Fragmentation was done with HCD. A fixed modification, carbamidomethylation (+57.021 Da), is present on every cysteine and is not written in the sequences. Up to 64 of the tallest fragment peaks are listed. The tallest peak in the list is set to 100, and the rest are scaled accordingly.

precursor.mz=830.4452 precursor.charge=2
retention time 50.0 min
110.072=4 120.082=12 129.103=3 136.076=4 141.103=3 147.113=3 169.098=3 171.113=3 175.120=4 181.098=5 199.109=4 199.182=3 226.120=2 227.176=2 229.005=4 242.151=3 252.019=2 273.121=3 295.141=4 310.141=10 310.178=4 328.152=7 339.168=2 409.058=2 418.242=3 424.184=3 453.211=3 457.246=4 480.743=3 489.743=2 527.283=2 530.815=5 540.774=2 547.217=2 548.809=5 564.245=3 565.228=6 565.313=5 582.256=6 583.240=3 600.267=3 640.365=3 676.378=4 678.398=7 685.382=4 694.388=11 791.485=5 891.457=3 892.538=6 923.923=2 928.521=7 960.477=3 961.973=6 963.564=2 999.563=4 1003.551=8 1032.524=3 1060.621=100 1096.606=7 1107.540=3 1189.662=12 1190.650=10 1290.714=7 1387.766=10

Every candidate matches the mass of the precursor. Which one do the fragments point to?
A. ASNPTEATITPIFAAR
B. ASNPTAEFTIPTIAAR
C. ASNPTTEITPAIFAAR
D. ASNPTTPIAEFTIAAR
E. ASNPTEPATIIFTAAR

E, ASNPTEPATIIFTAAR. Series b and y, matched ions: 9 for A, 6 for B, 6 for C, 7 for D and 15 for E.

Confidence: 0.99
Annotation: Imm-F 120.082, int PA-CO 141.103, int PA 169.098, int PT-CO 171.113, y1 175.120, int PT-H2O 181.098, int PT 199.109, int II-CO 199.182, int II 227.176, b3 273.121, int PTE-H2O 310.141, int PTE 328.152, y4 418.242, b5-H2O 453.211, y10 2+ 530.815, y5 565.313, b6-H2O 582.256, b6-NH3 583.240, b6 600.267, y6 678.398, y13-H2O 2+ 685.382, y13 2+ 694.388, y7 791.485, y8 892.538, y9 963.564, y10 1060.621, y11 1189.662, y12 1290.714, y13 1387.766